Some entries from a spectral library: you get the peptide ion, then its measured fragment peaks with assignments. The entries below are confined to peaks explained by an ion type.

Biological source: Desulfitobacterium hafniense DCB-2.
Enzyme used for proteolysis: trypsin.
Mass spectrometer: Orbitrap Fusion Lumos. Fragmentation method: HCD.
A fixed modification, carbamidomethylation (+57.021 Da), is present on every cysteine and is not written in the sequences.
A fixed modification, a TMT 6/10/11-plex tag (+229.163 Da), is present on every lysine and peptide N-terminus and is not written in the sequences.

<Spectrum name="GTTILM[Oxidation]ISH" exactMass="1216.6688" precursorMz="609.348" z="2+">
<peak_list>
<Peak mz="110.072" intensity="43.12" label="Imm-H"/>
<Peak mz="156.078" intensity="100.00" label="y1"/>
<Peak mz="201.125" intensity="1.07" label="internal IS"/>
<Peak mz="225.100" intensity="30.13" label="y2-H2O"/>
<Peak mz="230.172" intensity="10.95" label="whole tag"/>
<Peak mz="233.134" intensity="1.54" label="internal LM[Oxidation]-CO"/>
<Peak mz="243.111" intensity="47.88" label="y2"/>
<Peak mz="261.129" intensity="3.93" label="internal LM[Oxidation]"/>
<Peak mz="287.195" intensity="3.21" label="b1"/>
<Peak mz="356.197" intensity="5.25" label="y3"/>
<Peak mz="360.248" intensity="2.42" label="a2"/>
<Peak mz="374.214" intensity="1.10" label="internal ILM[Oxidation]"/>
<Peak mz="388.243" intensity="8.78" label="b2"/>
<Peak mz="439.233" intensity="3.52" label="y4-CH4SO"/>
<Peak mz="461.296" intensity="6.54" label="a3"/>
<Peak mz="471.281" intensity="7.17" label="b3-H2O"/>
<Peak mz="489.292" intensity="47.34" label="b3"/>
<Peak mz="503.233" intensity="1.36" label="y4"/>
<Peak mz="552.319" intensity="1.02" label="y5-CH4SO"/>
<Peak mz="574.381" intensity="25.76" label="a4"/>
<Peak mz="577.348" intensity="5.40" label="parent-CH4SO 2+"/>
<Peak mz="584.366" intensity="7.27" label="b4-H2O"/>
<Peak mz="602.377" intensity="86.87" label="b4"/>
<Peak mz="687.466" intensity="10.64" label="a5"/>
<Peak mz="697.452" intensity="3.49" label="b5-H2O"/>
<Peak mz="715.461" intensity="87.11" label="b5"/>
<Peak mz="798.499" intensity="56.20" label="b6-CH4SO"/>
<Peak mz="844.485" intensity="1.09" label="b6-H2O"/>
<Peak mz="862.497" intensity="24.79" label="b6"/>
<Peak mz="911.584" intensity="8.81" label="b7-CH4SO"/>
<Peak mz="947.585" intensity="1.77" label="a7"/>
<Peak mz="975.581" intensity="4.51" label="b7"/>
<Peak mz="998.615" intensity="7.73" label="b8-CH4SO"/>
<Peak mz="1062.615" intensity="2.22" label="b8"/>
</peak_list>
</Spectrum>
How sure: very strong, 99%

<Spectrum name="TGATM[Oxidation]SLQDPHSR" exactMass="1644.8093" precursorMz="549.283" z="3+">
<peak_list>
<Peak mz="110.072" intensity="51.17" label="Imm-H"/>
<Peak mz="175.121" intensity="10.33" label="y1"/>
<Peak mz="200.110" intensity="2.33" label="y3 2+"/>
<Peak mz="207.126" intensity="3.30" label="internal PH-CO"/>
<Peak mz="225.100" intensity="2.89" label="internal HS"/>
<Peak mz="230.172" intensity="16.31" label="whole tag"/>
<Peak mz="235.121" intensity="13.51" label="internal PH"/>
<Peak mz="244.095" intensity="2.88" label="internal QD"/>
<Peak mz="248.637" intensity="6.89" label="y4 2+"/>
<Peak mz="262.153" intensity="8.33" label="y2"/>
<Peak mz="331.221" intensity="2.59" label="b1"/>
<Peak mz="382.187" intensity="3.72" label="y3-NH3"/>
<Peak mz="388.243" intensity="7.26" label="b2"/>
<Peak mz="399.213" intensity="7.42" label="y3"/>
<Peak mz="431.286" intensity="4.95" label="a3"/>
<Peak mz="459.281" intensity="21.67" label="b3"/>
<Peak mz="478.257" intensity="4.10" label="y4-H2O"/>
<Peak mz="479.240" intensity="7.33" label="y4-NH3"/>
<Peak mz="496.267" intensity="100.00" label="y4"/>
<Peak mz="532.335" intensity="4.37" label="a4"/>
<Peak mz="542.319" intensity="28.03" label="b4-H2O"/>
<Peak mz="560.330" intensity="25.32" label="b4"/>
<Peak mz="611.295" intensity="5.91" label="y5"/>
<Peak mz="643.367" intensity="7.56" label="b5-CH4SO"/>
<Peak mz="707.366" intensity="9.72" label="b5"/>
<Peak mz="722.329" intensity="6.44" label="y6-NH3"/>
<Peak mz="730.400" intensity="8.07" label="b6-CH4SO"/>
<Peak mz="739.354" intensity="18.18" label="y6"/>
<Peak mz="766.404" intensity="3.88" label="a6"/>
<Peak mz="776.388" intensity="7.28" label="b6-H2O"/>
<Peak mz="794.398" intensity="15.20" label="b6"/>
<Peak mz="852.440" intensity="4.09" label="y7"/>
<Peak mz="939.471" intensity="6.56" label="y8"/>
<Peak mz="1086.573" intensity="3.66" label="b9-CH4SO"/>
</peak_list>
</Spectrum>
How sure: very strong, 99%